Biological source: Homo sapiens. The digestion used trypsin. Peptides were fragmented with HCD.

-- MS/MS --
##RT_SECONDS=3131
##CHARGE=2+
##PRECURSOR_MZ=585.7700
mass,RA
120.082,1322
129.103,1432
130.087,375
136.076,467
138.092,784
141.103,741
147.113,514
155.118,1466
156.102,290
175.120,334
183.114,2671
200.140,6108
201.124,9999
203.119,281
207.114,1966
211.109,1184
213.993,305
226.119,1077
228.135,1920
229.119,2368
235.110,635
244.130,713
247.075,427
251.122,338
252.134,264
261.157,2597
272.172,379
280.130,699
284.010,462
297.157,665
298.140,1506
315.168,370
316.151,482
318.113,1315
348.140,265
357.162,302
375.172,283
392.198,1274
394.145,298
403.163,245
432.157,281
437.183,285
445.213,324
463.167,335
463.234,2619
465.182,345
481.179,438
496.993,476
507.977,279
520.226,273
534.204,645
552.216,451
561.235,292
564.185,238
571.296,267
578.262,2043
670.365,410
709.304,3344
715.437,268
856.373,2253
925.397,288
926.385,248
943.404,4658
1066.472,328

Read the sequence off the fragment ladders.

Neutral precursor mass: 1169.525 Da, from m/z 585.7700 at charge 2+.

Beginning at water plus a proton (19.018), read the y ions from the C-terminus:
y1 147.113: +128.095 = K
y2 261.157: +114.044 = N
y3 392.198: +131.041 = M
y4 463.234: +71.036 = A
y5 578.262: +115.028 = D
y6 709.304: +131.042 = M
y7 856.373: +147.069 = F
y8 943.404: +87.031 = S
From: last y ion; to: whole peptide (MH+); difference: 227.13 = possibly A + R, or L/I + N, or Q + V (order not shown)

b series from the N-terminal end, starting value H+ (1.007):
b2 228.135: +227.128 = possibly A + R, or L/I + N, or Q + V (order not shown)
b3 315.168: +87.033 = S

The steps fix [gap 227.128]SFMDAMNK, where a mass stands for residues that they leave open.

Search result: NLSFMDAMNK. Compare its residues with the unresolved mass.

227.128 = NL (calculated 227.127)
The whole peptide comes to 1169.521 Da, against 1169.525 measured.

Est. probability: 99%
Annotated peaks: 201.124 internal LS; 200.140 a2; 943.404 y8; 709.304 y6; 183.114 internal LS-H2O; 463.234 y4; 261.157 y2; 856.373 y7; 578.262 y5; 207.114 internal SF-CO; 228.135 b2; 298.140 b3-NH3; 129.103 y1-H2O; 120.082 F immonium; 318.113 internal MDA; 392.198 y3; 211.109 b2-NH3; 244.130 y2-NH3; 297.157 b3-H2O; 235.110 internal SF; 147.113 y1; 481.179 internal SFMD; 247.075 internal MD; 130.087 y1-NH3; 315.168 b3; 465.182 internal FMDA; 445.213 b4-NH3; 394.145 internal FMD; 561.235 y5-NH3; 925.397 y8-H2O; 375.172 y3-NH3; 432.157 internal DAMN; 926.385 y8-NH3